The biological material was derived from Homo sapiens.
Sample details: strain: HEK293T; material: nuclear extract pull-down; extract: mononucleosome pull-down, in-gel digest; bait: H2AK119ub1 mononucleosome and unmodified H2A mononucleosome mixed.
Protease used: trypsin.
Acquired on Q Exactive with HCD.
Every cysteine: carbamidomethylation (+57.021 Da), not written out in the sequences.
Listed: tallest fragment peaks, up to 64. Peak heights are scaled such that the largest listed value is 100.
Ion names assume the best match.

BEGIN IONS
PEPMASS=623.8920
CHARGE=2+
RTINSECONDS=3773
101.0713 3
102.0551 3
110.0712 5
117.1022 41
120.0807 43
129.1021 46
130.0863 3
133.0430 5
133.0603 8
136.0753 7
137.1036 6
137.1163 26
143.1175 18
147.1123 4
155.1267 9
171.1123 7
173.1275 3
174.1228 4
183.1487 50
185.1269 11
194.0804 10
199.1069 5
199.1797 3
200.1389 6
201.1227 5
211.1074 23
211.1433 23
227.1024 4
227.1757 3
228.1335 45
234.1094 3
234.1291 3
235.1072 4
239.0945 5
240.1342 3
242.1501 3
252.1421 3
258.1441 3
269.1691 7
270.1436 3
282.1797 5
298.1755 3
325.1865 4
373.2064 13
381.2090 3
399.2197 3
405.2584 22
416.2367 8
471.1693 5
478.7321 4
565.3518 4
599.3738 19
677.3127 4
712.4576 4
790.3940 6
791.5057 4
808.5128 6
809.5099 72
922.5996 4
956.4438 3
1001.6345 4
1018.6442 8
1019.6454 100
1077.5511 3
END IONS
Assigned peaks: 101.07 imm. Q, 173.13 int. IS-28, 183.15 int. PL-28, 185.13 y1, 199.18 int. II-28, 200.14 a2, 201.12 int. IS, 211.11 b2-17, 211.14 int. PL, 227.18 int. II, 228.13 b2, 298.18 int. PIS, 325.19 b3, 399.22 int. PIST, 405.26 y7(2+), 565.35 y10-18(2+), 599.37 y5, 712.46 y6, 791.51 y7-18, 809.51 y7, 922.60 y8, 1001.63 y9-18, 1019.65 y9
Match: VQPLPISTIIR[+10.0083]
Chance of being right: 99%
Modified residues: a heavy SILAC label on R11; Monoisotopic mass: 1245.7684 Da; Precursor mass error: +0.8 ppm; Cleavages seen: 6 of 10; Source protein: E3 ubiquitin-protein ligase MSL2 (MSL2, Q9HCI7); Residues: 352-362; Order not shown by the fragments: V1-Q2, S7-I10